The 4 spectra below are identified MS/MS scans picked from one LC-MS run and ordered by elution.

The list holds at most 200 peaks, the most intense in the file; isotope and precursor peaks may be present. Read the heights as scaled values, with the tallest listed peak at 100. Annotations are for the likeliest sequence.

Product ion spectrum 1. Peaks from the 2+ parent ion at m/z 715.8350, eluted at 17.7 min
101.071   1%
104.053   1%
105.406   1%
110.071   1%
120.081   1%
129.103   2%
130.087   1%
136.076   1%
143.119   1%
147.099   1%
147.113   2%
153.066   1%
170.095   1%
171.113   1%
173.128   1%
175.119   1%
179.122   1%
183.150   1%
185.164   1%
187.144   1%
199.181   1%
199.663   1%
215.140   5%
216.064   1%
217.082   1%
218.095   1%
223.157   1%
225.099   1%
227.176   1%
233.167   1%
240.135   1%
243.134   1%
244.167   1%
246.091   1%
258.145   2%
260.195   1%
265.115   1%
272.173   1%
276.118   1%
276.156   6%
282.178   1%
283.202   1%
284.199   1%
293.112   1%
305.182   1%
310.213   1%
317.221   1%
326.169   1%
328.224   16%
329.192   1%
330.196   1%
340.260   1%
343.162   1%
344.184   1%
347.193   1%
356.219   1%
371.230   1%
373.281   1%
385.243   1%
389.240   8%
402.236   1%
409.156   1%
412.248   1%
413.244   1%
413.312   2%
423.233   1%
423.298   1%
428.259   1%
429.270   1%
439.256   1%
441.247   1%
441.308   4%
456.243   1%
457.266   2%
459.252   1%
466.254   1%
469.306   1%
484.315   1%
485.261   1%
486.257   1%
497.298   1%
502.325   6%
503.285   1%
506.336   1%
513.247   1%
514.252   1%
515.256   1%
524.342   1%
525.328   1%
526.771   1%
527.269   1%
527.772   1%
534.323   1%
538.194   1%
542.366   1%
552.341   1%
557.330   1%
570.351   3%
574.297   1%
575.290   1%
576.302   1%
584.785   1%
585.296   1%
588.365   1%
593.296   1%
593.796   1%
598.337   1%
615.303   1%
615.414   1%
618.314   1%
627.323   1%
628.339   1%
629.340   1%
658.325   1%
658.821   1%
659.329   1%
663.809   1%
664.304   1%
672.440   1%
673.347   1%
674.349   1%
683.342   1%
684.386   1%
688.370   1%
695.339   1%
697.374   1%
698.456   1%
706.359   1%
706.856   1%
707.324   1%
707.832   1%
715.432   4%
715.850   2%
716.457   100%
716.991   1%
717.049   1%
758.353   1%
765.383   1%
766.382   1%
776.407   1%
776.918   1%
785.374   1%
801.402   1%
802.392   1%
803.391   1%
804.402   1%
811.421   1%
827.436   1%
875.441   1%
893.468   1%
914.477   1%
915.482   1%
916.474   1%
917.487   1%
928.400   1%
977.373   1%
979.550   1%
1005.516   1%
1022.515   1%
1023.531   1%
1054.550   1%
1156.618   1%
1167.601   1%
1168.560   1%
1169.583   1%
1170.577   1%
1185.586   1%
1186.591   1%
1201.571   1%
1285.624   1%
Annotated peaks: 147.113 [y1+]; 305.182 [y3+]; 402.236 [y4+]; 503.285 [y5+]; 618.314 [y6+]; 765.383 [y7+]; 893.468 [y8+]; 1022.515 [y9+]; 1185.586 [y10+]; 593.296 [y10++]; 658.821 [y11++]; 246.091 [b2+]; 409.156 [b3+]; 538.194 [b4+]; 928.400 [b7+]; 129.103 [y1-H2O+]; 130.087 [y1-NH3+]; 486.257 [y5-NH3+]; 1168.560 [y10-NH3+]; 584.785 [y10-NH3++]; 218.095 [a2+]; 707.324 [precursor-NH3++]; 104.053 [immonium M]; 120.081 [immonium F]; 136.076 [immonium Y]; 593.796 [y10++ 13C]; 707.832 [precursor-NH3++ 13C]; 766.382 [y7+ 13C]; 1186.591 [y10+ 13C]
Match: NMYEKFDTPGTK 90%
Modified residues: none; Intensity explained: 6%; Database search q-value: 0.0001; From protein: L-seryl-tRNA(Sec) kinase (pstK, Q6LX62); Precursor neutral mass: 1429.655 Da

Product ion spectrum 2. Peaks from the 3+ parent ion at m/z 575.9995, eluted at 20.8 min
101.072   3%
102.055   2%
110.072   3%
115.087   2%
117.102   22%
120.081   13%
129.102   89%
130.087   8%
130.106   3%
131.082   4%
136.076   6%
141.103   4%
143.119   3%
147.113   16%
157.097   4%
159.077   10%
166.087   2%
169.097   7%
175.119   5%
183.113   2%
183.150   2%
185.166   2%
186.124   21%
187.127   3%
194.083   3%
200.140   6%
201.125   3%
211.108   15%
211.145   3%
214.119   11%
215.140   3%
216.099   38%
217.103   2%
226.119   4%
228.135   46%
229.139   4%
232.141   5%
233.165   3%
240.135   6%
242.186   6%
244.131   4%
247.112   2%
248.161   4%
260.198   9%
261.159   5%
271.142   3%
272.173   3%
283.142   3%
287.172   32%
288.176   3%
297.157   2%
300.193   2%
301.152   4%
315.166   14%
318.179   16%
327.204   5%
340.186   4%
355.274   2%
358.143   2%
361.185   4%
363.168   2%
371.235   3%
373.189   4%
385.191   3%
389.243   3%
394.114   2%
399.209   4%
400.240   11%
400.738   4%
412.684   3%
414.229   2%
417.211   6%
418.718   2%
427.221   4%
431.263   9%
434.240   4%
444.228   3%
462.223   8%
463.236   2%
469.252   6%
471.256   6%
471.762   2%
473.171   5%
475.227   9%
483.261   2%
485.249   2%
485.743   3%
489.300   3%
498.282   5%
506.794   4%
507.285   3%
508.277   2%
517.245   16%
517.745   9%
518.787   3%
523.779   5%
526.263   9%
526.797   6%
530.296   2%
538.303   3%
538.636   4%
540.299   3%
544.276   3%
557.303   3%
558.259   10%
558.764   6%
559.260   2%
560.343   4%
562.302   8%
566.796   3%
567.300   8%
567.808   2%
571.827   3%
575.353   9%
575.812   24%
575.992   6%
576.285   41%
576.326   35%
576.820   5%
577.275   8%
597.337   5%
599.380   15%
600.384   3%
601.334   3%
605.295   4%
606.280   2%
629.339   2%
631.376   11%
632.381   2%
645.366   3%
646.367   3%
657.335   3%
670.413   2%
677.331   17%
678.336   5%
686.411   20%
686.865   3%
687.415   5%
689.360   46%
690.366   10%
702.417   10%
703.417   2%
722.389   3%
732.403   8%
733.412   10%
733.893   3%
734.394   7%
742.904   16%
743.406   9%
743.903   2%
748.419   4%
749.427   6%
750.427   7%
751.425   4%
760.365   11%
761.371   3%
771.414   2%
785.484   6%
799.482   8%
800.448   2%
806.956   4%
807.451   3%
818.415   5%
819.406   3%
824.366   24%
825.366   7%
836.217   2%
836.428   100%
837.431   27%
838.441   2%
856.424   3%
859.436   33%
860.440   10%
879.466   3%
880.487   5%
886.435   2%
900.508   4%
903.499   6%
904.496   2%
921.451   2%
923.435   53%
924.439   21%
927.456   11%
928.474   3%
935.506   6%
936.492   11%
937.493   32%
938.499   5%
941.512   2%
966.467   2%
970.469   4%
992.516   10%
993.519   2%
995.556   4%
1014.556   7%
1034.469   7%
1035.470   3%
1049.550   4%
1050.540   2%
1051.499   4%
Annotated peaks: 147.113 [y1+]; 260.198 [y2+]; 389.243 [y3+]; 599.380 [y5+]; 300.193 [y5++]; 686.411 [y6+]; 785.484 [y7+]; 900.508 [y8+]; 1014.556 [y9+]; 571.827 [y10++]; 629.339 [y11++]; 742.904 [y13++]; 806.956 [y14++]; 538.303 [y14+++]; 242.186 [b2+]; 355.274 [b3+]; 941.512 [b8+]; 471.256 [b8++]; 733.893 [b13++]; 129.102 [y1-H2O+]; 130.087 [y1-NH3+]; 371.235 [y3-H2O+]; 734.394 [y13-NH3++]; 102.055 [immonium E]; 130.106 [y1-H2O+ 13C]; 471.762 [b8++ 13C]; 538.636 [y14+++ 13C]; 600.384 [y5+ 13C]; 687.415 [y6+ 13C]; 743.406 [y13++ 13C]; 743.903 [y13++ 13C2]; 807.451 [y14++ 13C]
Match: LKINDKNDVSPLEIK 90%
Modified residues: none; Intensity explained: 17%; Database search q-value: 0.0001; From protein: Bifunctional NAD(P)H-hydrate repair enzyme (nnrE, Q6M0L6); Precursor neutral mass: 1724.977 Da
Likely co-fragmented peptide: VQVM[Oxidation]DMLGNK (2+), giving 228.135 [b2+]; 261.159 [y2+]; 318.179 [y3+]; 327.204 [b3+]; 431.263 [y4+]; 562.302 [y5+]; 677.331 [y6+]; 824.366 [y7+]; 923.435 [y8+]; 1051.499 [y9+]

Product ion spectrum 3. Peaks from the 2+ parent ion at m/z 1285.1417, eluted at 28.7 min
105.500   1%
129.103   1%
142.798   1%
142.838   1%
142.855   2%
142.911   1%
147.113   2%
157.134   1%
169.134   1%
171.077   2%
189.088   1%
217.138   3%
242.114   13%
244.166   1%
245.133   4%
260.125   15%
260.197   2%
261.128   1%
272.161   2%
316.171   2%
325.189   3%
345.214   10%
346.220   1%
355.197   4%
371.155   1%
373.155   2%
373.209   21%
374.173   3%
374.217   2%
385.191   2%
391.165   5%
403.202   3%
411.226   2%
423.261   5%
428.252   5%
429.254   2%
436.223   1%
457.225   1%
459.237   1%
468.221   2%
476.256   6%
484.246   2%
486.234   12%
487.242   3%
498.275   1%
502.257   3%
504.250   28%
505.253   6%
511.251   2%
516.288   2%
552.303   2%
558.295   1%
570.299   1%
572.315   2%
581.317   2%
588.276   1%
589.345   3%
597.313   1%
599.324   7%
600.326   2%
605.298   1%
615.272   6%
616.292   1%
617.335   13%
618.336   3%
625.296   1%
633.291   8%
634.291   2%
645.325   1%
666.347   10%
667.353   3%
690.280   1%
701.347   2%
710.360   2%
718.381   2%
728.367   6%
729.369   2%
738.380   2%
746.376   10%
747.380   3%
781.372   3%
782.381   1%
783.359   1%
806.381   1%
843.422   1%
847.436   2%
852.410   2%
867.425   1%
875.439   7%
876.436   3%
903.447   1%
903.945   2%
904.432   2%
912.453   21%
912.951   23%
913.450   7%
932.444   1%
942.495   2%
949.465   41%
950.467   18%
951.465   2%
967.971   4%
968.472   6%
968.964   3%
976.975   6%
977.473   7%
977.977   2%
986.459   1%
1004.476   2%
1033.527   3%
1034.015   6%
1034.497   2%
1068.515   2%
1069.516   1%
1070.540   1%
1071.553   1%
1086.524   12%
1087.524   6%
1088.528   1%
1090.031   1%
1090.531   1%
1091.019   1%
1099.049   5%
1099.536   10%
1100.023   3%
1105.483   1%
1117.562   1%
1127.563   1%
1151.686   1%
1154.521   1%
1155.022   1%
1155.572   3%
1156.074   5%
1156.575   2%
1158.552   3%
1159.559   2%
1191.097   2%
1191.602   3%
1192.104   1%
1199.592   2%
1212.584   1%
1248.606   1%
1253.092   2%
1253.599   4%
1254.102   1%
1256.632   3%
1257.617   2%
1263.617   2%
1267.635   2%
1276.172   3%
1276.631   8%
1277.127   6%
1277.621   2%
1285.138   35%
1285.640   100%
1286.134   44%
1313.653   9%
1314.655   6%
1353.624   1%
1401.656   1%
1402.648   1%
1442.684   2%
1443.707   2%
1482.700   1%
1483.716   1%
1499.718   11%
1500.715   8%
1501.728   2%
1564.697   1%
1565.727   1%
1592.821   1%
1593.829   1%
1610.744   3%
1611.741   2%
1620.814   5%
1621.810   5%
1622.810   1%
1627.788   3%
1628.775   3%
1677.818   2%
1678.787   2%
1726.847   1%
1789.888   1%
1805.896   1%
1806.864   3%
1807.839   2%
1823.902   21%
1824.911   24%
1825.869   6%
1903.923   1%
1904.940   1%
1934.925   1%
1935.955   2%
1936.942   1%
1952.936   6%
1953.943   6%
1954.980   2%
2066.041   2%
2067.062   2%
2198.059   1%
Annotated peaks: 147.113 [y1+]; 260.197 [y2+]; 423.261 [y3+]; 552.303 [y4+]; 666.347 [y5+]; 781.372 [y6+]; 852.410 [y7+]; 949.465 [y8+]; 1086.524 [y9+]; 1199.592 [y10+]; 1442.684 [y13+]; 1499.718 [y14+]; 1627.788 [y15+]; 1726.847 [y16+]; 1823.902 [y17+]; 912.453 [y17++]; 1952.936 [y18+]; 976.975 [y18++]; 2066.041 [y19+]; 1033.527 [y19++]; 1099.049 [y20++]; 1155.572 [y21++]; 1191.097 [y22++]; 189.088 [b2+]; 260.125 [b3+]; 373.209 [b4+]; 504.250 [b5+]; 617.335 [b6+]; 746.376 [b7+]; 843.422 [b8+]; 942.495 [b9+]; 1127.563 [b11+]; 1256.632 [b12+]; 1313.653 [b13+]; 1620.814 [b16+]; 1903.923 [b19+]; 129.103 [y1-H2O+]; 932.444 [y8-NH3+]; 1068.515 [y9-H2O+]; 1482.700 [y14-NH3+]; 1610.744 [y15-NH3+]; 1805.896 [y17-H2O+]; 1806.864 [y17-NH3+]; 903.447 [y17-H2O++]; 903.945 [y17-NH3++]; 1934.925 [y18-H2O+]; 967.971 [y18-H2O++]; 968.472 [y18-NH3++]; 1090.031 [y20-H2O++]; 171.077 [b2-H2O+]; 242.114 [b3-H2O+]; 355.197 [b4-H2O+]; 486.234 [b5-H2O+]; 599.324 [b6-H2O+]; 728.367 [b7-H2O+]; 1353.624 [b14-NH3+]; 345.214 [a4+]; 476.256 [a5+]; 718.381 [a7+]; 1285.640 [a13+]; 1592.821 [a16+]; 1276.631 [precursor-NH3++]; 1285.138 [precursor++]; 217.138 [int(IM-CO)]; 245.133 [int(IM)]; 272.161 [int(SAI)]; 316.171 [int(AIM)]; 325.189 [int(PVQ)]; 374.173 [int(MIE)]; 403.202 [int(SAIM)]; 429.254 [int(AIMI)]; 511.251 [int(PVQGE)]; 261.128 [b3+ 13C]; 346.220 [a4+ 13C]; 505.253 [b5+ 13C]; 600.326 [b6-H2O+ 13C]; 618.336 [b6+ 13C]; 667.353 [y5+ 13C]; 729.369 [b7-H2O+ 13C]; 747.380 [b7+ 13C]; 782.381 [y6+ 13C]; 912.951 [y17++ 13C]; 913.450 [y17++ 13C2]; 950.467 [y8+ 13C]; 951.465 [y8+ 13C2]; 977.473 [y18++ 13C]; 977.977 [y18++ 13C2]; 1069.516 [y9-H2O+ 13C]; 1087.524 [y9+ 13C]; 1088.528 [y9+ 13C2]; 1090.531 [y20-H2O++ 13C]; 1156.074 [y21++ 13C]; 1156.575 [y21++ 13C2]; 1191.602 [y22++ 13C]; 1192.104 [y22++ 13C2]; 1277.127 [precursor-NH3++ 13C]; 1277.621 [precursor-NH3++ 13C2]; 1314.655 [b13+ 13C]; 1483.716 [y14-NH3+ 13C]; 1500.715 [y14+ 13C]; 1501.728 [y14+ 13C2]; 1593.829 [a16+ 13C]; 1611.741 [y15-NH3+ 13C]; 1621.810 [b16+ 13C]; 1622.810 [b16+ 13C2]; 1824.911 [y17+ 13C]; 1904.940 [b19+ 13C]; 1953.943 [y18+ 13C]
Match: TSAIMIEPVQGEGGIHPADNEYLK 99%
Modified residues: none; Intensity explained: 75%; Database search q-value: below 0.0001; From protein: Acetylornithine aminotransferase (argD, Q6LY90); Precursor neutral mass: 2568.269 Da

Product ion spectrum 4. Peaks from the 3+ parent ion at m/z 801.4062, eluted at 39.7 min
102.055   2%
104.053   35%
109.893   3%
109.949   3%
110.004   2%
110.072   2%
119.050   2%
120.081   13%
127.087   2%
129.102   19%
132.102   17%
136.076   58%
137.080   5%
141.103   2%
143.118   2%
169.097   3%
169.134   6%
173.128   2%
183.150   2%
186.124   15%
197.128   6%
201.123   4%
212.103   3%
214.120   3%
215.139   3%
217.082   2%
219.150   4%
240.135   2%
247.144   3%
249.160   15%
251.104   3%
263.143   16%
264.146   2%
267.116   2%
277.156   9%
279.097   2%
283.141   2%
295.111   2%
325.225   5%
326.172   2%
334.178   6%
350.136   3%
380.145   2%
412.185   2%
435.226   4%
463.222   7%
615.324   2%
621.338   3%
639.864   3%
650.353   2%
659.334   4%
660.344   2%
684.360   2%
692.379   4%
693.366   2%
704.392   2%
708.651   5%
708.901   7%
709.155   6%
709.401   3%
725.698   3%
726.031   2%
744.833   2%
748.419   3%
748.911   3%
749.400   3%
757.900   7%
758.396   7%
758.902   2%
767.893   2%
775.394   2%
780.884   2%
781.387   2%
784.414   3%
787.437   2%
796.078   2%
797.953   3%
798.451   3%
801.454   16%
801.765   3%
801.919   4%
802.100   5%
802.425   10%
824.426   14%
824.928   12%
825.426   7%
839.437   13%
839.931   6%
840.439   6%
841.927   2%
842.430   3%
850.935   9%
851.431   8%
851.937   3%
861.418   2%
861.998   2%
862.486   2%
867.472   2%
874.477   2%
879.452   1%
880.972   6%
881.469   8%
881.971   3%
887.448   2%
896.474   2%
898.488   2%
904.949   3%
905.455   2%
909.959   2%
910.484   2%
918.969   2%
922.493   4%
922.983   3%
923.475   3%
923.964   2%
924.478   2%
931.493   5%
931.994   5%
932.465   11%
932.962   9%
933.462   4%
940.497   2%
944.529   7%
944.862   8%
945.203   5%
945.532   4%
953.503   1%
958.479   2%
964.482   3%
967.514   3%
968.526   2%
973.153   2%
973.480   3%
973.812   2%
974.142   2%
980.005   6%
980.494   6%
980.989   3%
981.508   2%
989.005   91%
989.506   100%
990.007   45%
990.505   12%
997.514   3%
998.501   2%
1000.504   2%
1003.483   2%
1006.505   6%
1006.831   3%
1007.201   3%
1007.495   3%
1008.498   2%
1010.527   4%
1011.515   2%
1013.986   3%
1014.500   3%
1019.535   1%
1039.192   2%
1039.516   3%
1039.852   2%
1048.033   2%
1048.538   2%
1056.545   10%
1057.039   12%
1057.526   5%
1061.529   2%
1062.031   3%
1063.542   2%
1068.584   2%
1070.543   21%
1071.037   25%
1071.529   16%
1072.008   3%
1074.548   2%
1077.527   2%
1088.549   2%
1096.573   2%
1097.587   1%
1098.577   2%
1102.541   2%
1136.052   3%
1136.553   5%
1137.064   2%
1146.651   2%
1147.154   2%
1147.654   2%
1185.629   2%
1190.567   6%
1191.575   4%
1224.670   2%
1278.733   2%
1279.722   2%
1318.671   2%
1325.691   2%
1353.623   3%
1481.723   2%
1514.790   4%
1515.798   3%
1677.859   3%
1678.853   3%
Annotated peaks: 132.102 [y1+]; 263.143 [y2+]; 1063.542 [y18++]; 277.156 [b2+]; 334.178 [b3+]; 463.222 [b4+]; 659.334 [b6+]; 787.437 [b7+]; 824.426 [b14++]; 880.972 [b15++]; 931.493 [b16++]; 989.005 [b17++]; 1070.543 [b18++]; 1136.052 [b19++]; 1136.553 [y19-NH3++]; 867.472 [b8-NH3+]; 1514.790 [b13-H2O+]; 757.900 [b13-H2O++]; 922.493 [b16-H2O++]; 922.983 [b16-NH3++]; 980.005 [b17-H2O++]; 980.494 [b17-NH3++]; 1061.529 [b18-H2O++]; 1062.031 [b18-NH3++]; 249.160 [a2+]; 435.226 [a4+]; 169.134 [int(PV-CO)]; 197.128 [int(PV)]; 215.139 [int(LT)]; 217.082 [int(TD)]; 251.104 [int(DY-CO)]; 267.116 [int(YM-CO)]; 279.097 [int(DY)]; 295.111 [int(YM)]; 325.225 [int(PVK)]; 326.172 [int(EPV)]; 350.136 [int(YGE)]; 380.145 [int(DYT)]; 102.055 [immonium E]; 104.053 [immonium M]; 136.076 [immonium Y]; 137.080 [immonium Y 13C]; 264.146 [y2+ 13C]; 660.344 [b6+ 13C]; 758.396 [b13-H2O++ 13C]; 758.902 [b13-H2O++ 13C2]; 824.928 [b14++ 13C]; 825.426 [b14++ 13C2]; 881.469 [b15++ 13C]; 881.971 [b15++ 13C2]; 931.994 [b16++ 13C]; 980.989 [b17-NH3++ 13C]; 989.506 [b17++ 13C]; 990.007 [b17++ 13C2]; 990.505 [b17++ 13C3]; 1071.037 [b18++ 13C]; 1137.064 [y19-NH3++ 13C]; 1515.798 [b13-H2O+ 13C]
Match: IYGEPVKPLRDYTDLTDYML 99%
Modified residues: none; Intensity explained: 56%; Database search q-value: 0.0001; From protein: Uncharacterized protein (MMP0668, Q6LZG1); Precursor neutral mass: 2401.197 Da

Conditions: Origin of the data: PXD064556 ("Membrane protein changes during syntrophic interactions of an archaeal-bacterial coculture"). Species in the dataset: Nitratidesulfovibrio vulgaris str. Hildenborough and Methanococcus maripaludis S2. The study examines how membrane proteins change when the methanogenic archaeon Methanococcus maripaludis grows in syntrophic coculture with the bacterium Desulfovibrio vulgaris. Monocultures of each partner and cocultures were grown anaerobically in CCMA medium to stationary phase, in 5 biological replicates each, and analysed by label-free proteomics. Recorded for this sample: treatment: monoculture; material: whole cells; medium: CCMA medium, anaerobic, 37 °C; time: stationary phase. The protease here was trypsin. Fragmentation: HCD; instrument: Orbitrap Exploris 480.